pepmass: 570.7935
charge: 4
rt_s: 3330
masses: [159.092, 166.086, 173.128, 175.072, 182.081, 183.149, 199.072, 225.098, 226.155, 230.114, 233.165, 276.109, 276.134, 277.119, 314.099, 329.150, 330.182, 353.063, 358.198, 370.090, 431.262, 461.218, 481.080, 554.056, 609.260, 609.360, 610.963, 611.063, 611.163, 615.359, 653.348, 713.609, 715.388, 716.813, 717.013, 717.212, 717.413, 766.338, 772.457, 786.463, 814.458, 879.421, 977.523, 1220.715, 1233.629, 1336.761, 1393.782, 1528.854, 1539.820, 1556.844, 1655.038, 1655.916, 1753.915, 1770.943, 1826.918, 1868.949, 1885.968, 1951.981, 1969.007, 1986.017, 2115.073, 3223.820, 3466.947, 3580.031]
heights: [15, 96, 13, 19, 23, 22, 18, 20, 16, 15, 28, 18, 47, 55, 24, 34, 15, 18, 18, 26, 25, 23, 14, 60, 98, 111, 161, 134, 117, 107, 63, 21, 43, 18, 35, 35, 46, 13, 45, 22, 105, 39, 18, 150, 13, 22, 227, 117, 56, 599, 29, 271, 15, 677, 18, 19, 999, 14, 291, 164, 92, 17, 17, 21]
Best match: RPGRGEPRFIAVGYVDDTQF
How sure: good
Not ruled out: none
Formula: C102H154N30O30 | Calculated mass: 2279.1447 Da | Explained intensity: 64% | Backbone bonds with an ion: 8 of 19 | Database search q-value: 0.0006 | Precursor neutral mass: 2279.145 Da | Stretches of unproven order: R1-E6, P7-V12, T18-Q19
Annotated peaks:
ion	m/z
y1	166.086
int(TQ)	230.114
y2-H2O	276.134
y2-NH3	277.119
b6	653.348
b12	1336.761
b13	1393.782
a14	1528.854
b14-NH3	1539.820
b14	1556.844
b15	1655.916
b16-NH3	1753.915
b16	1770.943
b17-NH3	1868.949
b17	1885.968
y17-H2O	1951.981
b18-H2O	1969.007
b19	2115.073

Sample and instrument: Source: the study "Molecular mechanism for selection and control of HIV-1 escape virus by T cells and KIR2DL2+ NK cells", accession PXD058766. Species listed for the study: Homo sapiens and Human immunodeficiency virus 1. Enzyme: none (no digestion step). Spectrometer: Q Exactive HF.